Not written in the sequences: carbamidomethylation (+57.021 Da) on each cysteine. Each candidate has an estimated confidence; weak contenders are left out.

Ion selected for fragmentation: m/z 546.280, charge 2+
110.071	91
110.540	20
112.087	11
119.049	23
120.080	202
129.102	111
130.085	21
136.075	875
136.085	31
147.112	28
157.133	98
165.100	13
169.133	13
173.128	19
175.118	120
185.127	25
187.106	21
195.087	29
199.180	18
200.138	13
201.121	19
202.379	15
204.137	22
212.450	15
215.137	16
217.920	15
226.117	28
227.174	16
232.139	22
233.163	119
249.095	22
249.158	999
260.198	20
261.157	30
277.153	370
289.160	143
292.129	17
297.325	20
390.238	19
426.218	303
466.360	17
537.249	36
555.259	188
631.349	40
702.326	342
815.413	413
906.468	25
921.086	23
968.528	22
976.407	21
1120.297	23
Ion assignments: 110.071 is immonium H; 112.087 is immonium R-NH3; 120.080 is immonium F; 136.075 is immonium Y; 175.118 is y1+; 195.087 is internal HG; 199.180 is internal IL-CO; 227.174 is internal IL; 232.139 is y2+; 233.163 is internal LF-CO; 249.158 is a2+; 261.157 is internal LF; 277.153 is b2+; 289.160 is y3+; 390.238 is b3+; 426.218 is y4+; 555.259 is y5+; 702.326 is y6+; 815.413 is y7+
Proposed peptides: {"YILFQ(deam)HGGR": "almost certain"}
Mods: deamidation on Q5
Elemental formula: C51H74N14O13
Theoretical neutral mass: 1090.5560 Da
Protein: F-box only protein 6 (FBXO6, Q9NRD1)
Location: 229-237
Order taken from the database: Y1-I2

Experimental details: Species of origin: Homo sapiens. Enzymatic digestion was performed using trypsin. Peptide fragmentation: HCD.